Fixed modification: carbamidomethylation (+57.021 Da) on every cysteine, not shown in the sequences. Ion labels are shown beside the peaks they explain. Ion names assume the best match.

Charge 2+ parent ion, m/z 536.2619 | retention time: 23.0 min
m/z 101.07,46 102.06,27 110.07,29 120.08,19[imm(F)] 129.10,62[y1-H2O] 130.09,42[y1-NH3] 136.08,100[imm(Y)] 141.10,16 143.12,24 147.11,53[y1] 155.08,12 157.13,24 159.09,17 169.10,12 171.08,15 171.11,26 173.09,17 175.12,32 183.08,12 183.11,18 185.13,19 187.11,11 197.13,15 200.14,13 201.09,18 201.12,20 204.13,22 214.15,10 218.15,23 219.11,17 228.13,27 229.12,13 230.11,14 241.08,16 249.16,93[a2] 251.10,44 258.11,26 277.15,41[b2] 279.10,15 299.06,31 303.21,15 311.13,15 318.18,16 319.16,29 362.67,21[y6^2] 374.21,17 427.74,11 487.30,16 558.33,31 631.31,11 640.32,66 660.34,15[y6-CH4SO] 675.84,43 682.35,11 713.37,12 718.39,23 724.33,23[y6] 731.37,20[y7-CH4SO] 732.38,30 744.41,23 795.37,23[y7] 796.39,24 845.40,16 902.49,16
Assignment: YIAPAFM[+15.9949]DK 35%
Measured neutral mass: 1070.509 Da

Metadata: The sample analysed here came from Arabidopsis thaliana. Peptides were generated by digestion with trypsin. Data were collected with HCD fragmentation on LTQ.